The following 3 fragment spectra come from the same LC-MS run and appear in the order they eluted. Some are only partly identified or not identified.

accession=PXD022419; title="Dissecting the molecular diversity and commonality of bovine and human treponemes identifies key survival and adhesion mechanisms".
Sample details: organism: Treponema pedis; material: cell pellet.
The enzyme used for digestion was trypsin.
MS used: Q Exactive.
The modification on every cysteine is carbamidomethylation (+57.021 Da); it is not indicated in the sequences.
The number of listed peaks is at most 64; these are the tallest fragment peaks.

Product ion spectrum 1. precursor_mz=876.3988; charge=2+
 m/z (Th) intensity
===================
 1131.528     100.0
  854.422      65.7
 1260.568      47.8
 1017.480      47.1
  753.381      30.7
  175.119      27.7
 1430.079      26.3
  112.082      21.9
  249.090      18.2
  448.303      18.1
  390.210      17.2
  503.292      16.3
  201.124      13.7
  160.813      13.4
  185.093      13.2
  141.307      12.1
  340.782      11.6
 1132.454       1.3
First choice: SGVTM[Oxidation]ENYTSYLGGTR
P(correct): 0.99
Chemical formula: C73H114N20O28S; Calculated mass: 1750.7832 Da; Error: -0.1 ppm; Share of listed intensity explained: 70%; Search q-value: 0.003; Specificity: one end was not made by the enzyme; Order taken from the database: S1-M5, S10-Y11, G13-T15
Peaks accounted for: 175.119: y1 | 390.210: y4 | 503.292: y5 | 753.381: y7 | 854.422: y8 | 1017.480: y9 | 1131.528: y10 | 1260.568: y11

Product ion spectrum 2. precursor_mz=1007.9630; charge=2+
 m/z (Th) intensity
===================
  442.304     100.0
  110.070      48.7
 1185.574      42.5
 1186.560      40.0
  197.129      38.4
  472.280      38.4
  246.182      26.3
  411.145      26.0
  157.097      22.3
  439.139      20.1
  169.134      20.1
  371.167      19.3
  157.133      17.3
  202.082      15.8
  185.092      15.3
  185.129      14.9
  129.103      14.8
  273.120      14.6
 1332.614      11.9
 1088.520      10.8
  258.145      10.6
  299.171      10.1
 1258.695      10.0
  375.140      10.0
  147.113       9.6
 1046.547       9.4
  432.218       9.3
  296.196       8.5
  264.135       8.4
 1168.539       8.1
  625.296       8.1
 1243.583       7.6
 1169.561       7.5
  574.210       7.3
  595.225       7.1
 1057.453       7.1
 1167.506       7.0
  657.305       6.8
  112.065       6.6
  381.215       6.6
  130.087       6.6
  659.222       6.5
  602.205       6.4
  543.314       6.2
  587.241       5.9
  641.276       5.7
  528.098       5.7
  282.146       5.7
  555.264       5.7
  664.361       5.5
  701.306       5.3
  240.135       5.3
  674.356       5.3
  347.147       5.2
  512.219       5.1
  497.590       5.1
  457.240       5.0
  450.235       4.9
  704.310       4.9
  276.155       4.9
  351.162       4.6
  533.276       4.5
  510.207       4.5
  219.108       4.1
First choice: M[Oxidation]N[Ammonia-loss]GHYGLGIDFHMAPVEK
P(correct): 0.70
Could also be: another sequence or form (0.30)
Peaks accounted for: 147.113: y1 | 276.155: y2 | 472.280: y4 | 543.314: y5 | 674.356: y6 | 439.139: b4 | 602.205: b5 | 659.222: b6 | 1057.453: b10 | 129.103: y1-H2O | 130.087: y1-NH3 | 258.145: y2-H2O | 1169.561: y10-NH3 | 375.140: b4-CH4SO | 595.225: b6-CH4SO | 411.145: a4 | 574.210: a5 | 110.070: immonium H

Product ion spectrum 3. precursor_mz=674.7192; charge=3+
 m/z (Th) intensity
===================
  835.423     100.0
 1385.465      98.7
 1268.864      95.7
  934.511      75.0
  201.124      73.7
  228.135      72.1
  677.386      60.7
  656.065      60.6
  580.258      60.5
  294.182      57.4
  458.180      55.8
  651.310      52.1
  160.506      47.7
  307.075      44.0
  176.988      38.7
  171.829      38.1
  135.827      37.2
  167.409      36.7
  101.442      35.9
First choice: DIVN[Deamidated]HAALVALNILNGVFK
P(correct): 0.70
Could also be: another sequence or form (0.30)
Peaks accounted for: 294.182: y2 | 677.386: y6 | 651.310: b6 | 835.423: b8 | 934.511: b9 | 201.124: a2